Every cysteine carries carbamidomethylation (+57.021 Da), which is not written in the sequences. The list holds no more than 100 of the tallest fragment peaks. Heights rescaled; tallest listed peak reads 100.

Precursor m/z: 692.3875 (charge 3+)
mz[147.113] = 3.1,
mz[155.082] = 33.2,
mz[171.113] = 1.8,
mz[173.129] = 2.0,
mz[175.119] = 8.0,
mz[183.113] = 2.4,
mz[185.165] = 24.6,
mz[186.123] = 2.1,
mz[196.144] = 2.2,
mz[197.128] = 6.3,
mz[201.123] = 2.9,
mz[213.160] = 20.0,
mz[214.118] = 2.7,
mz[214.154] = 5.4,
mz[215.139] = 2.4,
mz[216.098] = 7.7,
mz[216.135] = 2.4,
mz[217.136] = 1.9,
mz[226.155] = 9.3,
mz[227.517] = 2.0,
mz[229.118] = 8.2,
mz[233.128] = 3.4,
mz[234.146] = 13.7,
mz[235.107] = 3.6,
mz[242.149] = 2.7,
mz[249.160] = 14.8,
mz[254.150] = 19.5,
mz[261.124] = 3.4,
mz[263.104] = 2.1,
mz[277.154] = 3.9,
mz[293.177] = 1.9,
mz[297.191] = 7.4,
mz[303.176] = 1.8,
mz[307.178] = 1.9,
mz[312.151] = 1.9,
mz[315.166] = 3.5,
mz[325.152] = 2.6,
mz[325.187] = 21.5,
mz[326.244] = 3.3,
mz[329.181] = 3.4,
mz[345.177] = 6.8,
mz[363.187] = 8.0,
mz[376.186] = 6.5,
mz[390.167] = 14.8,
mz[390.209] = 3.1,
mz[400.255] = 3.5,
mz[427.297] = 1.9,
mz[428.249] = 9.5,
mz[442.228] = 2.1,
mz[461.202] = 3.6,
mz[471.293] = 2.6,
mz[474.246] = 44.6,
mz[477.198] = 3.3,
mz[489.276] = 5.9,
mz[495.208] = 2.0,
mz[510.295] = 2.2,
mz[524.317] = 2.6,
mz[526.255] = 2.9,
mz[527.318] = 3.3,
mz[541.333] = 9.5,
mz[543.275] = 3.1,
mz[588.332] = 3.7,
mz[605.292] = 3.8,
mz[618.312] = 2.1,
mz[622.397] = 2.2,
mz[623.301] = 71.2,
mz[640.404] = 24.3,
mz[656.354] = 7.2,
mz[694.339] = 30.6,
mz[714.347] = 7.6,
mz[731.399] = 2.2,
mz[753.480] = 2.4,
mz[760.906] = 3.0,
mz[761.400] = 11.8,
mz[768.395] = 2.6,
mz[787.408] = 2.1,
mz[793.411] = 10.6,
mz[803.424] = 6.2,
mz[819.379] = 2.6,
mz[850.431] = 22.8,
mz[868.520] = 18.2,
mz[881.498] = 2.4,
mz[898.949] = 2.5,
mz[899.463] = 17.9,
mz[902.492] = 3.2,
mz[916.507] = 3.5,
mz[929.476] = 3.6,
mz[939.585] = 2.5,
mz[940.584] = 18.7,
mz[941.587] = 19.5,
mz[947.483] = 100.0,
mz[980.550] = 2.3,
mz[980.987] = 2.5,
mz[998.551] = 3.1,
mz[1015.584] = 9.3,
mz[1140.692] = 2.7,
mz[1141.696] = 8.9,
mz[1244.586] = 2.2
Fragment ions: y1 +K = 147.113; y2 +S = 234.146; y3 +E = 363.187; y4 +Y = 526.255; y5 +P = 623.301; y5++ = 312.151; y6 +A = 694.339; y7 +V = 793.411; y8 +G = 850.431; y9 +P = 947.483; y9++ = 474.246; b2 +LV = 213.160; b3 +L = 326.244; b4 +T = 427.297; b5 +N = 541.333; b6 +V = 640.404; b7 +I = 753.480; b8 +D = 868.520; b9 +F = 1015.584; y2-H2O = 216.135; y3-H2O = 345.177; y5-H2O = 605.292; y9-H2O = 929.476; b6-H2O = 622.397; b9-NH3 = 998.551; a2 = 185.165; int. PG = 155.082; int. VA = 171.113; int. NV-CO = 186.123; int. LT-H2O = 197.128; int. ID-CO = 201.123; int. NV = 214.118; int. LT = 215.139; int. TN = 216.098; int. ID = 229.118; int. PY-CO = 233.128; int. DF-CO = 235.107; int. PGV = 254.150; int. PY = 261.124; int. DF = 263.104; int. TNV = 315.166; int. PGVA = 325.187; int. LTN = 329.181; int. IDF = 376.186; int. PYE = 390.167; int. VLTN = 428.249; int. NVID = 442.228; int. APYE = 461.202; int. PYES = 477.198
Best candidate: LVLTNVIDFLPGVAPYESK
Match probability: 99%
Chemical formula: C98H155N21O28 | Monoisotopic mass: 2074.1350 Da | Bond coverage: 17 of 18 | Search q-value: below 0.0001 | Protein: Aha1 domain protein (MXAN_2836, Q1D8H6) | Species: Myxococcus xanthus | Precursor neutral mass: 2074.141 Da

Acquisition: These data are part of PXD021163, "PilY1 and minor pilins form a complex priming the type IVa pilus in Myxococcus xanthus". Sampled organism(s): Myxococcus xanthus DK 1622. The proteins underwent trypsin digestion. The peptides were measured on Q Exactive.